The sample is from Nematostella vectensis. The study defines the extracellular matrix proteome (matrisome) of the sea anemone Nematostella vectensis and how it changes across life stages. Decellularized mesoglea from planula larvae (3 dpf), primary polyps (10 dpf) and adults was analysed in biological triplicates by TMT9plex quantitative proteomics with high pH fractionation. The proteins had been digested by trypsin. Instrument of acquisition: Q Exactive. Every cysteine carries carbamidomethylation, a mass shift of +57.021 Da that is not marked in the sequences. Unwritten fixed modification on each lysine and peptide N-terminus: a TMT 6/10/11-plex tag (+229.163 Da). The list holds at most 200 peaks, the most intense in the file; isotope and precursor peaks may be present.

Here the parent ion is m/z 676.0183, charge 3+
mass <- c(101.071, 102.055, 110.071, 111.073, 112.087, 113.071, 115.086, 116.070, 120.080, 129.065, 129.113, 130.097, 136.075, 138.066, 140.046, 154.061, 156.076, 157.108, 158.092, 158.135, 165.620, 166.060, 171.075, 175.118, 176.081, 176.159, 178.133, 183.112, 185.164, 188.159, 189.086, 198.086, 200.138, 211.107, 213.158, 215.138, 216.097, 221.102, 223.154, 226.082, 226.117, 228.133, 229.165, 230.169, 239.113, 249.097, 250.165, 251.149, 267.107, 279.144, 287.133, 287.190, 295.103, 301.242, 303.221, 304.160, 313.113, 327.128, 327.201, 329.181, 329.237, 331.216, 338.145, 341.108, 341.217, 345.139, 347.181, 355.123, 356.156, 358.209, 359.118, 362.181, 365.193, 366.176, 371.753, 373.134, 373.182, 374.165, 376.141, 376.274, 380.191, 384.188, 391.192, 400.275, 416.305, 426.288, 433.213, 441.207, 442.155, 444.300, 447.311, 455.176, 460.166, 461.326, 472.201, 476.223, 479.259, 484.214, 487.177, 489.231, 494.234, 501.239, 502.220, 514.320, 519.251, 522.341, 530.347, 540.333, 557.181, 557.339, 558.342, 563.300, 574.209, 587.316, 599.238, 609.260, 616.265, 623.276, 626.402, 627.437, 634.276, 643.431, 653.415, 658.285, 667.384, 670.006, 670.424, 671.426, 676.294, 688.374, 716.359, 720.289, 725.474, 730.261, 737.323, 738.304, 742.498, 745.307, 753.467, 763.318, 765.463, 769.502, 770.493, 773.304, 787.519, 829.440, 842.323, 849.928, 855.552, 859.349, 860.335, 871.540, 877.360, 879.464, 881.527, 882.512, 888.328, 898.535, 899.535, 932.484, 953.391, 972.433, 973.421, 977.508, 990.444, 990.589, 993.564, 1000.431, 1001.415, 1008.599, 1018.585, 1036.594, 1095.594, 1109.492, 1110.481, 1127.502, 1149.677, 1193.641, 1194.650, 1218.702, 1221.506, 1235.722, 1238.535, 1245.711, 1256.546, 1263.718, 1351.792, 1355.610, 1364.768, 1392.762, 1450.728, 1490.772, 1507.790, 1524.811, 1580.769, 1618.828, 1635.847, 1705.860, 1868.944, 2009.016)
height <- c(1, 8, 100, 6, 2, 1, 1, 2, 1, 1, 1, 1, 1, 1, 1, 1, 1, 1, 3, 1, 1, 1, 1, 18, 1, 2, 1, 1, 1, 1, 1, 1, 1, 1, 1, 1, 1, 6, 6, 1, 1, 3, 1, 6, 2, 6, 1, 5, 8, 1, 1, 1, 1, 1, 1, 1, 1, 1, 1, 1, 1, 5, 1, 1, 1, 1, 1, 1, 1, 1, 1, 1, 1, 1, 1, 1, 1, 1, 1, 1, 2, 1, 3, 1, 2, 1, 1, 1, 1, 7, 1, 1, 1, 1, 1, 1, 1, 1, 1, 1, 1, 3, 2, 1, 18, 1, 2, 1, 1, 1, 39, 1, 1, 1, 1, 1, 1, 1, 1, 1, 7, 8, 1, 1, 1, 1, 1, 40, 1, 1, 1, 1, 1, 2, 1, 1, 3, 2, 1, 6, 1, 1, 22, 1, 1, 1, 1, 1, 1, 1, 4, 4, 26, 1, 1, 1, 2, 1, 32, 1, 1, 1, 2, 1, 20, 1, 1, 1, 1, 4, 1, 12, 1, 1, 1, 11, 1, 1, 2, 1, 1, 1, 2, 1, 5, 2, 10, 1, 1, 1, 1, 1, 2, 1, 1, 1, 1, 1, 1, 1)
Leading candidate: TLNLVEHLNEDQSER
How sure: 0.99
Alternatives: none found
PTMs: only the fixed ones
Molecular formula: C82[13C]4H141N24[15N]O31
Calculated mass: 2025.0330 Da
Organism: Nematostella vectensis
Neutral mass: 2025.033 Da
Ions assigned: imm. Q at 101.071; imm. E at 102.055; imm. H at 110.071; imm. H M+1 at 111.073; imm. R-NH3 at 112.087; imm. R at 129.113; y1-H2O at 157.108; y1-NH3 at 158.092; y1 at 175.118; int(LV-CO) at 185.164; int(QS-H2O) at 198.086; int(LN-CO) at 200.138; int(LV) at 213.158; int(QS) at 216.097; int(HL-CO) at 223.154; int(LN) at 228.133; tag ion at 230.169; int(EH-CO) at 239.113; int(EH-H2O) at 249.097; int(HL) at 251.149; int(EH) at 267.107; y2-NH3 at 287.133; a1 at 303.221; y2 at 304.160; int(QSE-H2O) at 327.128; int(NLV) at 327.201; b1 at 331.216; int(NED-H2O) at 341.108; int(LNL) at 341.217; int(QSE) at 345.139; int(EDQ-H2O) at 355.123; int(NED) at 359.118; int(EHL-H2O) at 362.181; int(HLN) at 365.193; int(VEH) at 366.176; int(EDQ) at 373.134; y3-H2O at 373.182; y3-NH3 at 374.165; int(EHL) at 380.191; y3 at 391.192; a2 at 416.305; b2-H2O at 426.288; b2 at 444.300; int(EDQS) at 460.166; int(LNED) at 472.201; int(LVEH) at 479.259; int(NEDQ) at 487.177; int(EHLN) at 494.234; y4-H2O at 501.239; y4-NH3 at 502.220; y4 at 519.251; a3 at 530.347; b3-H2O at 540.333; b3 at 558.342; y5-H2O at 616.265; y5 at 634.276; a4 at 643.431; b4-H2O at 653.415; parent-H2O 3+ at 670.006; b4 at 671.426; b10-NH3 2+ at 688.374; a5 at 742.498; y6-H2O at 745.307; b5-NH3 at 753.467; y6 at 763.318; b5 at 770.493; y7-H2O at 859.349; y7-NH3 at 860.335; a6 at 871.540; y7 at 877.360; b6-H2O at 881.527; b6-NH3 at 882.512; b6 at 899.535; y8-H2O at 972.433; y8-NH3 at 973.421; y8 at 990.444; a7 at 1008.599; b7-H2O at 1018.585; b7 at 1036.594; y9-H2O at 1109.492; y9-NH3 at 1110.481; y9 at 1127.502; b8 at 1149.677; a9 at 1235.722; y10-H2O at 1238.535; b9-H2O at 1245.711; y10 at 1256.546; b9 at 1263.718; y11 at 1355.610; a10 at 1364.768; b10 at 1392.762; b11-NH3 at 1490.772; b11 at 1507.790; b12-NH3 at 1618.828; b12 at 1635.847; b13-NH3 at 1705.860